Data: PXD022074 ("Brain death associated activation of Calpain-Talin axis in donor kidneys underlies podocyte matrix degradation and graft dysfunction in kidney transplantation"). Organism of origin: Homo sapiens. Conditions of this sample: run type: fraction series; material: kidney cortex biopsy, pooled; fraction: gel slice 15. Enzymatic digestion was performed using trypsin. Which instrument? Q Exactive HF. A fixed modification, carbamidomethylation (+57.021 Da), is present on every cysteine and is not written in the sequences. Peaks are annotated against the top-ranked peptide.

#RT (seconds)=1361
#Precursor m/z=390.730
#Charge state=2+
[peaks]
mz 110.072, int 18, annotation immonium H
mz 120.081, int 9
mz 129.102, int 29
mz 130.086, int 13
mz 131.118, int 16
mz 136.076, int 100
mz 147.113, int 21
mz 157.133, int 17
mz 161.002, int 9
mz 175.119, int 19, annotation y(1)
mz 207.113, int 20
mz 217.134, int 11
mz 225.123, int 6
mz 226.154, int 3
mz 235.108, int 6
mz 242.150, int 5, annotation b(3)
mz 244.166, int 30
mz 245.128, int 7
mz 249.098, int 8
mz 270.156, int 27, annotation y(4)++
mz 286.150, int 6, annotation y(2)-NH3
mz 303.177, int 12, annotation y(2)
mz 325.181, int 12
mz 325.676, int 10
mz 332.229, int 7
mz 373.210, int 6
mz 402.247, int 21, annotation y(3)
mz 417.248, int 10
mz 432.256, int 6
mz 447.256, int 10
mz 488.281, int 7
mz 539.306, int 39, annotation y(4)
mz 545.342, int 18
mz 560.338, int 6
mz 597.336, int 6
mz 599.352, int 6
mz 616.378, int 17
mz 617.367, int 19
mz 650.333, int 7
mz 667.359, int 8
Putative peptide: VAAHVQR - 90%
Theoretical neutral mass: 779.4402 Da
Matched intensity: 24%
Backbone bonds with an ion: 4 of 6
Organism: Homo sapiens
Observed mass: 779.445 Da
Another precursor seems to contribute: YGLDGKK, charge 2, m/z 390.72; its peaks: 147.11 y(1), 332.23 y(3), 447.26 y(4), 560.34 y(5), 617.37 y(6)